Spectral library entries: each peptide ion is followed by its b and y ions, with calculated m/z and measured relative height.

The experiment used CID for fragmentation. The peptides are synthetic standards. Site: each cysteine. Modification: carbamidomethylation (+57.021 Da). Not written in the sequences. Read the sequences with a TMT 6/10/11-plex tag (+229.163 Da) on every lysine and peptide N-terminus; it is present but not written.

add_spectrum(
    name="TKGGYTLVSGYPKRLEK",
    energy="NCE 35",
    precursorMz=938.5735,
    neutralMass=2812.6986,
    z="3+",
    mz_values=[331.2179, 344.7415, 376.2757, 387.7554, 401.7630, 483.2946, 505.3183, 533.8185, 566.3843, 590.3605, 614.9107, 618.4024, 639.8947, 683.4108, 688.4758, 696.4424, 711.9215, 724.9531, 745.4973, 768.4691, 774.5035, 793.4531, 802.5187, 818.0034, 841.9796, 874.5453, 925.0692, 965.5820, 1006.6009, 1020.6085, 1035.1116, 1063.6223, 1066.6298, 1098.6591, 1131.7614, 1155.2010, 1179.7137, 1219.7224, 1228.8142, 1242.2513, 1278.7822, 1365.8142, 1391.8774, 1422.8357, 1448.8989, 1535.9310, 1585.8990, 1634.9994],
    intensity_values=[11, 7, 81, 4, 7, 7, 15, 22, 7, 37, 26, 15, 26, 15, 30, 11, 22, 15, 15, 22, 26, 19, 33, 44, 15, 100, 48, 15, 15, 11, 15, 52, 22, 19, 11, 26, 19, 100, 70, 19, 15, 11, 4, 7, 11, 22, 7, 7],
    annotation=["b1", "b2++", "y1", "y4++", "b4++", "b5++", "y2", "b6++", "y5++", "b7++", "y6++", "y3", "b8++", "b9++", "b2", "y7++", "b10++", "y8++", "b3", "y9++", "y4", "b11++", "b4", "y10++", "b12++", "y11++", "y12++", "b5", "y13++", "b13++", "y14++", "y15++", "b6", "b14++", "y5", "b15++", "b7", "b16++", "y6", "y16++", "b8", "b9", "y7", "b10", "y8", "y9", "b11", "y10"]
)

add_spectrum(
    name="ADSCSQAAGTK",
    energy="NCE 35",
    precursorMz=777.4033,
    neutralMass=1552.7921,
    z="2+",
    mz_values=[301.2073, 376.2757, 402.7425, 416.2343, 446.2585, 477.3234, 503.2663, 526.2738, 534.3448, 569.7899, 605.3820, 663.2969, 676.4191, 750.3290, 804.4777, 878.3876, 891.5097, 949.4247, 1020.4618, 1051.5404, 1077.4833, 1138.5724, 1178.5309, 1253.5994],
    intensity_values=[11, 30, 4, 61, 4, 10, 12, 1, 57, 1, 45, 22, 24, 36, 5, 31, 16, 23, 41, 16, 16, 100, 11, 29],
    annotation=["b1", "y1", "y6++", "b2", "y7++", "y2", "b3", "y8++", "y3", "y9++", "y4", "b4", "y5", "b5", "y6", "b6", "y7", "b7", "b8", "y8", "b9", "y9", "b10", "y10"]
)

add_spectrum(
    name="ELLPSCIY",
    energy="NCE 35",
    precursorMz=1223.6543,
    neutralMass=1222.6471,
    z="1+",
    mz_values=[359.2128, 472.2969, 585.3809, 639.2807, 682.4337, 752.3647, 769.4657, 865.4488, 929.4964, 1042.5804],
    intensity_values=[8, 34, 87, 9, 3, 5, 6, 2, 36, 100],
    annotation=["b1", "b2", "b3", "y5", "b4", "y6", "b5", "y7", "b6", "b7"]
)

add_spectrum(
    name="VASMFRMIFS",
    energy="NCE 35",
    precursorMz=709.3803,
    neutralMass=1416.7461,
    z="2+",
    mz_values=[253.1183, 329.2386, 400.2757, 400.7098, 461.2625, 487.3078, 497.2428, 509.7461, 526.7828, 545.2646, 583.3248, 618.3483, 653.3439, 656.8590, 765.4167, 800.4124, 931.4528, 1018.4849, 1089.5220, 1165.6423],
    intensity_values=[3, 14, 10, 3, 21, 7, 1, 1, 16, 3, 38, 18, 25, 100, 5, 5, 7, 11, 25, 5],
    annotation=["y2", "b1", "b2", "y6++", "b6++", "b3", "y4", "y8++", "b7++", "y9++", "b8++", "b4", "y5", "b9++", "b5", "y6", "y7", "y8", "y9", "b8"]
)

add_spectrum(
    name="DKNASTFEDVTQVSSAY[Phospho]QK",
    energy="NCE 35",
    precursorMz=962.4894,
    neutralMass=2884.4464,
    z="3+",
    mz_values=[345.1971, 376.2757, 444.2712, 487.7872, 504.3343, 538.3110, 546.2704, 610.2997, 611.8452, 660.8235, 676.3665, 702.4550, 733.8800, 747.3640, 783.4142, 816.4980, 818.4011, 832.3925, 833.9380, 887.5351, 897.9673, 905.4331, 947.5015, 974.5671, 991.0176, 992.4651, 1034.5336, 1035.4851, 1070.0521, 1075.6147, 1091.5336, 1092.5066, 1191.5670, 1219.5922, 1222.6832, 1255.5963, 1271.1355, 1320.6398, 1351.7258, 1419.7083, 1466.7527, 1534.7352, 1565.8212, 1666.8689],
    intensity_values=[5, 11, 2, 3, 8, 2, 2, 1, 5, 2, 9, 3, 51, 23, 27, 4, 17, 3, 34, 7, 100, 34, 83, 9, 35, 79, 6, 6, 14, 3, 23, 10, 11, 1, 5, 16, 3, 13, 4, 8, 3, 2, 8, 2],
    annotation=["b1", "y1", "b4++", "b5++", "y2", "b6++", "y7++", "y8++", "b7++", "y9++", "b8++", "b2", "b9++", "y3", "b10++", "b3", "y4", "y12++", "b11++", "b4", "b12++", "y5", "b13++", "b5", "b14++", "y6", "b15++", "y16++", "b16++", "b6", "y7", "y17++", "b17++", "y8", "b7", "b18++", "y18++", "y9", "b8", "y10", "b9", "y11", "b10", "b11"]
)

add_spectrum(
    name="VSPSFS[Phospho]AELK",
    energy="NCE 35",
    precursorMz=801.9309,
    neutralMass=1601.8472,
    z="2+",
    mz_values=[329.2386, 376.2757, 416.2707, 489.3598, 513.3234, 545.7728, 594.2992, 600.3555, 618.4024, 637.8152, 689.4395, 747.4238, 856.4379, 914.4222, 985.4594, 1003.5063, 1090.5383, 1114.5020, 1187.5911, 1227.5859, 1274.6230],
    intensity_values=[100, 69, 14, 74, 7, 5, 3, 15, 7, 16, 38, 18, 5, 2, 3, 6, 8, 8, 6, 10, 64],
    annotation=["b1", "y1", "b2", "y2", "b3", "y7++", "y8++", "b4", "y3", "y9++", "y4", "b5", "y5", "b6", "b7", "y6", "y7", "b8", "y8", "b9", "y9"]
)

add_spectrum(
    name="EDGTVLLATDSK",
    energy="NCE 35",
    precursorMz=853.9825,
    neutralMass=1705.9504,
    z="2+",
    mz_values=[359.2128, 376.2757, 463.3078, 474.2397, 531.2612, 538.3317, 578.3347, 588.8555, 617.3662, 632.3089, 679.3824, 731.3773, 750.4195, 844.4614, 863.5035, 957.5454, 976.5876, 1028.5825, 1075.6560, 1176.7037, 1233.7252, 1244.6571, 1331.6892, 1348.7521],
    intensity_values=[8, 25, 54, 38, 4, 8, 8, 4, 8, 12, 25, 100, 38, 67, 8, 29, 21, 17, 4, 8, 38, 42, 12, 8],
    annotation=["b1", "y1", "y2", "b2", "b3", "y8++", "y3", "y9++", "y10++", "b4", "y4", "b5", "y5", "b6", "y6", "b7", "y7", "b8", "y8", "y9", "y10", "b10", "b11", "y11"]
)

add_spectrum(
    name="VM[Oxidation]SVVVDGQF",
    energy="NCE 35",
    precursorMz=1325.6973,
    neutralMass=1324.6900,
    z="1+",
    mz_values=[476.2740, 563.3060, 662.3745, 761.4429, 860.5113, 975.5382, 997.4659, 1032.5597, 1160.6183],
    intensity_values=[3, 5, 17, 27, 27, 100, 2, 9, 39],
    annotation=["b2", "b3", "b4", "b5", "b6", "b7", "y9", "b8", "b9"]
)

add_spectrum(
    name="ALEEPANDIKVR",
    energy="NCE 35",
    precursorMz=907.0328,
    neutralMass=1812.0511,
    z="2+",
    mz_values=[301.2073, 414.2914, 487.3032, 543.3340, 571.3481, 631.4453, 635.8694, 672.3766, 700.3907, 744.5293, 756.9328, 769.4293, 770.4427, 819.9770, 840.4664, 859.5563, 954.5094, 973.5992, 1044.6364, 1069.5364, 1141.6891, 1182.6204, 1270.7317, 1399.7743, 1512.8583, 1539.8783, 1638.9467],
    intensity_values=[16, 19, 24, 50, 16, 6, 7, 69, 2, 95, 7, 4, 12, 21, 6, 9, 5, 6, 4, 67, 100, 3, 24, 14, 11, 3, 9],
    annotation=["b1", "b2", "y6++", "b3", "y8++", "y3", "y9++", "b4", "y10++", "y4", "y11++", "b5", "b10++", "b11++", "b6", "y5", "b7", "y6", "y7", "b8", "y8", "b9", "y9", "y10", "y11", "b10", "b11"]
)